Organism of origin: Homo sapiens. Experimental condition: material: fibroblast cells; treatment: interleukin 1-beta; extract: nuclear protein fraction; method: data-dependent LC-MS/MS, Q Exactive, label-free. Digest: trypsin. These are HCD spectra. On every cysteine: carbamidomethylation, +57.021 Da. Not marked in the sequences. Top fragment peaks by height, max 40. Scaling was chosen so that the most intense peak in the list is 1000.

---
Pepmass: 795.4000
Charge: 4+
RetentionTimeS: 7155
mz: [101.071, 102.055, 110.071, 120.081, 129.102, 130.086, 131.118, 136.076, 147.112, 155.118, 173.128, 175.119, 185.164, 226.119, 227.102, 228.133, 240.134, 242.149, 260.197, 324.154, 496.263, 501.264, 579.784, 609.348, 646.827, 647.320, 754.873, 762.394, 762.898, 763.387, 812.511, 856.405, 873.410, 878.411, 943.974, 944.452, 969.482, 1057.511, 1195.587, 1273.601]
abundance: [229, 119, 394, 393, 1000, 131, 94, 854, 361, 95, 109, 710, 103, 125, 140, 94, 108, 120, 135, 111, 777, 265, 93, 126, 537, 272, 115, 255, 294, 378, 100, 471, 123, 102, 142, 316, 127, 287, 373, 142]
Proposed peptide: RKGDSEAEALSEIKDGSLPPELSCIPSHR
Chance of being right: 0.90
Competing matches: none
Formula: C133H220N40O48S
Calculated mass: 3177.5724 Da
Explained intensity: 46%
From protein: FK506-binding protein 15 (FKBP15, Q5T1M5)
Taxon: Homo sapiens
Residues whose order the peaks leave open: R1-E8, S11-E12, I13-L18, P20-E21, S23-C24, P26-H28
Interpreted peaks:
102.055  Imm-E
110.071  Imm-H
175.119  y1
227.102  internal PE
324.154  internal PPE
496.263  y4
609.348  y5
646.827  y11^2
856.405  y7
873.410  b8
943.974  b18^2
944.452  b9
969.482  y8
1057.511  b10
1195.587  y10
1273.601  b12